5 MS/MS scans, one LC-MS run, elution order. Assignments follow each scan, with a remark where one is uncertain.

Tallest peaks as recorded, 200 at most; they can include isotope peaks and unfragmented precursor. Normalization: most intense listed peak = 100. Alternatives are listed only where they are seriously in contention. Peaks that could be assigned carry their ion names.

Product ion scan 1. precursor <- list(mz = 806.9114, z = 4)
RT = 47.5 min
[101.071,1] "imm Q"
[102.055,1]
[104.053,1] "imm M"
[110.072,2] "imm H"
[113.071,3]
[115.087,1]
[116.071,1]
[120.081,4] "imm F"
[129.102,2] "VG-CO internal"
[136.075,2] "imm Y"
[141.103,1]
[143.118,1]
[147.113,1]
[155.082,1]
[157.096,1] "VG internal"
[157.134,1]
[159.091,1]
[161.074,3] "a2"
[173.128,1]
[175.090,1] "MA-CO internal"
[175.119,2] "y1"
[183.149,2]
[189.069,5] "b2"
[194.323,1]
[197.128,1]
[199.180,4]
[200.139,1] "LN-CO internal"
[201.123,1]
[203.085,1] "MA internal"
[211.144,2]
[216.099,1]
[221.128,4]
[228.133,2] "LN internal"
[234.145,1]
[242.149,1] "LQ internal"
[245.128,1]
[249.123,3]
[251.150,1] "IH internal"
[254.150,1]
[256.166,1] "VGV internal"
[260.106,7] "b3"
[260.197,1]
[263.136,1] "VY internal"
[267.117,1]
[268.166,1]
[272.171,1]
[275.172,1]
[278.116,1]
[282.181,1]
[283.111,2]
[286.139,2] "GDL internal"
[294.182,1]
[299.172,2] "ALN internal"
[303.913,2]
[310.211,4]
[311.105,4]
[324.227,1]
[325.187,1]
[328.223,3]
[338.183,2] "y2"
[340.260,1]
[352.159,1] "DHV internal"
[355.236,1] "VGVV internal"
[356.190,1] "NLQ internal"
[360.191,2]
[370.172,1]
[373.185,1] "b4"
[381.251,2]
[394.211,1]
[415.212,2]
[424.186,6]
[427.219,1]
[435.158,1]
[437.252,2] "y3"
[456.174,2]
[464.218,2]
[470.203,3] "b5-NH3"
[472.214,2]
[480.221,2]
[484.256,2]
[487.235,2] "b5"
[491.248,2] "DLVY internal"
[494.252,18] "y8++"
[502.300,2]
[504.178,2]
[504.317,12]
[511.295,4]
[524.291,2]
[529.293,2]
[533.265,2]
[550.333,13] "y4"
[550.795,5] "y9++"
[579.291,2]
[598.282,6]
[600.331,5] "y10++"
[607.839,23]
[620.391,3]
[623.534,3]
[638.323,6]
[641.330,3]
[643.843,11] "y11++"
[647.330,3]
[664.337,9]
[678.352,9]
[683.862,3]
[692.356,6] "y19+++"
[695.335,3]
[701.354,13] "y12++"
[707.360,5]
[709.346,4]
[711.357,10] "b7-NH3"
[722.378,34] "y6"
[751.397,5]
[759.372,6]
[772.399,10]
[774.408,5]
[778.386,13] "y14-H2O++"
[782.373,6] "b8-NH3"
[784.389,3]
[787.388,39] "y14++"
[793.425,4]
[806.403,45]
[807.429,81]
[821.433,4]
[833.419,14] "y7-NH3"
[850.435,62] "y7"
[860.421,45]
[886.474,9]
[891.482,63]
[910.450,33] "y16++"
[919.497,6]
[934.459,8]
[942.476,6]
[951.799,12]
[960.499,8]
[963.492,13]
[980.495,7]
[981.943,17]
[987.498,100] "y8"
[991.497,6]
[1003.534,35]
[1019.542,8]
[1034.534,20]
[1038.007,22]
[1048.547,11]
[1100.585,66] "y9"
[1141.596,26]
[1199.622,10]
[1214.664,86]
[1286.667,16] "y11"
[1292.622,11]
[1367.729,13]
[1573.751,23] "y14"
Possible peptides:
- GMALNLQADHVGVVVFGN(+0.98)DSVIHQGDLVYR, fairly high, 95%
Bond coverage: 18 of 29; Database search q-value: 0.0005

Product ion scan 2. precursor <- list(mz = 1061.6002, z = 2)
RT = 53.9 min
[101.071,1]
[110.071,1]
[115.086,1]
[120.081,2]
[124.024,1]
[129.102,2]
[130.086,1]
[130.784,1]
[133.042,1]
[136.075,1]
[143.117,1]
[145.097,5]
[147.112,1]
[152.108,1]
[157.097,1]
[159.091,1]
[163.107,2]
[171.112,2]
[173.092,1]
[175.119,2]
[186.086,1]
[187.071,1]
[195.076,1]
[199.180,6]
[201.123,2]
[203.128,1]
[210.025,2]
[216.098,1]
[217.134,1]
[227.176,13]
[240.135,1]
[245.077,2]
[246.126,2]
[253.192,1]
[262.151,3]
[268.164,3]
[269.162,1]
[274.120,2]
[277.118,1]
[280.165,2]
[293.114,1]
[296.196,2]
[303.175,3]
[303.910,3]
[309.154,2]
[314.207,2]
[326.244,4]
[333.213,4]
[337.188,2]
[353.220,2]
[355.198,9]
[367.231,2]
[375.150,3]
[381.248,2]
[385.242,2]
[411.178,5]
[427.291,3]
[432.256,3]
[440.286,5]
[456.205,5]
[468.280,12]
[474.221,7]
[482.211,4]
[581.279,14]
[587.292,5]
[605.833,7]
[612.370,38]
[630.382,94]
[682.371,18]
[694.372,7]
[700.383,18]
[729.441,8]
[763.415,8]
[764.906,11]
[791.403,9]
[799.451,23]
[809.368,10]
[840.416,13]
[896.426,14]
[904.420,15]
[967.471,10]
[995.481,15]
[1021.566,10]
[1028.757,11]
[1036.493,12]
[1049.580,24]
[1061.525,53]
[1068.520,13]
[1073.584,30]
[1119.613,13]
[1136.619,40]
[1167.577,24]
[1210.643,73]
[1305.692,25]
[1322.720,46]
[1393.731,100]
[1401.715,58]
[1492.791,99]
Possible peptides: unknown

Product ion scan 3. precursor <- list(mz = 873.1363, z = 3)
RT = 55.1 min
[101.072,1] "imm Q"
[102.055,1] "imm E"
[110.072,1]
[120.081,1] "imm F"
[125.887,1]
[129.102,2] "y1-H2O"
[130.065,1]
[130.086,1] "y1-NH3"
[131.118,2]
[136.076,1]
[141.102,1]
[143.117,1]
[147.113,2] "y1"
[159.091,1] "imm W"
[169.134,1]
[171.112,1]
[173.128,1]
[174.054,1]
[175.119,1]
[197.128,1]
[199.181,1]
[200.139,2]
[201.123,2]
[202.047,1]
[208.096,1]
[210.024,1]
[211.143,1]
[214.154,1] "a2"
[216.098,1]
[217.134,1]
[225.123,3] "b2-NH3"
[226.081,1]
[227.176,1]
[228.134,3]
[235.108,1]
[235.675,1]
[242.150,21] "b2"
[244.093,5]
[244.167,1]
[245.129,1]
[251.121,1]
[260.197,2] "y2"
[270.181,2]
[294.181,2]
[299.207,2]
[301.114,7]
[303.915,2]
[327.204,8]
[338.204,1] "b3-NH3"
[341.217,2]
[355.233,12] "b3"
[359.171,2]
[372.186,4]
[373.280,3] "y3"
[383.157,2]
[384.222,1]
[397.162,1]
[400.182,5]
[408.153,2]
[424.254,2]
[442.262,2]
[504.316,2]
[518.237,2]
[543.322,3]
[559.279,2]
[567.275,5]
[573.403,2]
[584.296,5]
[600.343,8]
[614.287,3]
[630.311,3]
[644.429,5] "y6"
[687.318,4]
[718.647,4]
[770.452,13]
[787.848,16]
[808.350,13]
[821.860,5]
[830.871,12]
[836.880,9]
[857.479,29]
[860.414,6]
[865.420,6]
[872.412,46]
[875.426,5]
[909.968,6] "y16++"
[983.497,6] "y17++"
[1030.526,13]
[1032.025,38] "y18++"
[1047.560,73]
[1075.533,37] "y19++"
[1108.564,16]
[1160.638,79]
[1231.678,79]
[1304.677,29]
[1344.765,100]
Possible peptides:
- LQLLSPFNAW(+31.99)NGKDIEDATVLIK, medium, 75%

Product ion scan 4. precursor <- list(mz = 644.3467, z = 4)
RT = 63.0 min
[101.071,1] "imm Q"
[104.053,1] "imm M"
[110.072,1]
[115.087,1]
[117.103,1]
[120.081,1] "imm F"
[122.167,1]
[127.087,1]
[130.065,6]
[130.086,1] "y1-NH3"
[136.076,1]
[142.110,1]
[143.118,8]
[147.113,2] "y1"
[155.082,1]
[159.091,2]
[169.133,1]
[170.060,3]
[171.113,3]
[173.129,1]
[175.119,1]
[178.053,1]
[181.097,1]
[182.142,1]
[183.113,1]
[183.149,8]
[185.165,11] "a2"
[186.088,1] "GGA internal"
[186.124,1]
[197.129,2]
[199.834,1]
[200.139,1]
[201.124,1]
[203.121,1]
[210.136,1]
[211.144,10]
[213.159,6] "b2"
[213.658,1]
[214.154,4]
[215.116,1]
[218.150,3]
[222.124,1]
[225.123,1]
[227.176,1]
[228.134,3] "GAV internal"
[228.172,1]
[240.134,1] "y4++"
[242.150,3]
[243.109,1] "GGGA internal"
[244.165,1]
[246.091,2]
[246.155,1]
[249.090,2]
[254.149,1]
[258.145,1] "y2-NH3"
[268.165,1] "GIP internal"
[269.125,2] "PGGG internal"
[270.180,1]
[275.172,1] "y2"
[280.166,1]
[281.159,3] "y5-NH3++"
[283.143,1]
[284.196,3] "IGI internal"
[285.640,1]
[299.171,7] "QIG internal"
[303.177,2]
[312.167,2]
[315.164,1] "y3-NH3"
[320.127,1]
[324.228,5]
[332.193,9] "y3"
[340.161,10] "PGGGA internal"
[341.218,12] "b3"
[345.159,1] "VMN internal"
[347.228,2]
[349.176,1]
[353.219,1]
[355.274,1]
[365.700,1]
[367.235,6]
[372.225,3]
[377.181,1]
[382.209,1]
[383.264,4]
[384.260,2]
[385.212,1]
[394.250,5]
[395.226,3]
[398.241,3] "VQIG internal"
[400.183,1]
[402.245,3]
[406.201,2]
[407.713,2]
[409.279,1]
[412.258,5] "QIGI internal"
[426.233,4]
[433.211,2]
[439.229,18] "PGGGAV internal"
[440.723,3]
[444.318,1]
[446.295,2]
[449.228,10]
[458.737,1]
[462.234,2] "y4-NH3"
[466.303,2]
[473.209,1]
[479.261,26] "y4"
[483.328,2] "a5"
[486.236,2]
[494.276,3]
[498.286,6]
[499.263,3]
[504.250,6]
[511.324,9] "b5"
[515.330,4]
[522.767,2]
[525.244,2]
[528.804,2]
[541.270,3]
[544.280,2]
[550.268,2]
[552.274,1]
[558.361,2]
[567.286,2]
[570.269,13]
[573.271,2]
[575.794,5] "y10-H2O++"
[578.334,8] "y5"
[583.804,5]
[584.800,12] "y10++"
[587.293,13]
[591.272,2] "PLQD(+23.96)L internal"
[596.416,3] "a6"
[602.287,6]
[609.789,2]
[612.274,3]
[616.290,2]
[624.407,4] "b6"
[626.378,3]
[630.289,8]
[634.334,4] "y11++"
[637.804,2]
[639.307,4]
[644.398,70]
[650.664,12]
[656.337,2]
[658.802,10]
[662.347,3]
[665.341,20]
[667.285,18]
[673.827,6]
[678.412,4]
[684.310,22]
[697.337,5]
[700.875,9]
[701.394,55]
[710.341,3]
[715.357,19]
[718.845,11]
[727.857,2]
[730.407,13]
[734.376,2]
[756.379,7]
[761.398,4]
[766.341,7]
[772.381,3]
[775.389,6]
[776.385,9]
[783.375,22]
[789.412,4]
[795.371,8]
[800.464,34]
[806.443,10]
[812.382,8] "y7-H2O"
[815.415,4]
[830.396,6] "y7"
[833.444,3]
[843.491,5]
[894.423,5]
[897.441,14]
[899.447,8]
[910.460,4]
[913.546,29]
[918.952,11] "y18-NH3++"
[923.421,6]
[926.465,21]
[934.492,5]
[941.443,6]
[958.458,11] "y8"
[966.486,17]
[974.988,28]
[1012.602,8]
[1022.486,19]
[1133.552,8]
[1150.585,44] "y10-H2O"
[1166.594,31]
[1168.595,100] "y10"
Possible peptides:
- LVQIGIPGGGAVMNVPLQDLVFGQK with an aluminium ion in place of three protons (+23.958 Da) (unlocalised), low, 40%

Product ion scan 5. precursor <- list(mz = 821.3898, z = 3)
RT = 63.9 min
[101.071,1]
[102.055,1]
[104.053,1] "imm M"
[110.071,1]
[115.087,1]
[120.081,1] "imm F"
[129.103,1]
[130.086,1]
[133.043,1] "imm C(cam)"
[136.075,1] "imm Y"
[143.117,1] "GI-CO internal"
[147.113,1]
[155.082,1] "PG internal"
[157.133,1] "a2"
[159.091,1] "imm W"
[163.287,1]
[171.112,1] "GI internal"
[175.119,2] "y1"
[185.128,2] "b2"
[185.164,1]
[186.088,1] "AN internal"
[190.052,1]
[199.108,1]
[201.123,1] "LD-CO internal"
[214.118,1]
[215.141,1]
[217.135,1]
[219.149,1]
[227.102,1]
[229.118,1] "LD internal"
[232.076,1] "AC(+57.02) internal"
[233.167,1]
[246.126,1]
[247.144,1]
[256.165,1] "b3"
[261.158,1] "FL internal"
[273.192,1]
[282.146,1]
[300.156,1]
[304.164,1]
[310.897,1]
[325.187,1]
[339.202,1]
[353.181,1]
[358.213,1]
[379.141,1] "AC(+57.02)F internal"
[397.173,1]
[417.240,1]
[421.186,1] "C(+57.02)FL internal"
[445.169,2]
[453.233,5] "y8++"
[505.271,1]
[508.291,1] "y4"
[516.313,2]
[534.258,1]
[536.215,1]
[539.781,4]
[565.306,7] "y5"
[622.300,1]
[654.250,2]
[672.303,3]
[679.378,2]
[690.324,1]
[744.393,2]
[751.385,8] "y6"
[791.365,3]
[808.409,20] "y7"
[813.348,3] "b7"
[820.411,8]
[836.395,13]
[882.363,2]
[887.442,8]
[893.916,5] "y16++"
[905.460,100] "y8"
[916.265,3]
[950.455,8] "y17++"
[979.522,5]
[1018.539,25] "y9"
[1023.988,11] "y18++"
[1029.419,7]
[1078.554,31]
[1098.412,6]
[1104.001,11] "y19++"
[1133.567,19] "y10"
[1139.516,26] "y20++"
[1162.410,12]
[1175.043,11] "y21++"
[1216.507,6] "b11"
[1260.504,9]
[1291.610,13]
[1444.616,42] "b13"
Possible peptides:
- LAAC(+57.02)FLDSMANLDLPGWGYGIR with a sodium ion in place of a proton (+21.982 Da); the site is not settled, fairly high, 90%

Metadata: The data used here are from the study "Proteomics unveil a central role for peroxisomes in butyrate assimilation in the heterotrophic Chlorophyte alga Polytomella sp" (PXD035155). The sample under study is from Polytomella sp. SAG 198.80. Sample conditions: strain: SAG 198.80; material: cells; medium: HBP medium with butyrate (1 gC/L); time: exponential growth phase. Peptides were generated by digestion with trypsin. Recorded on Q Exactive HF.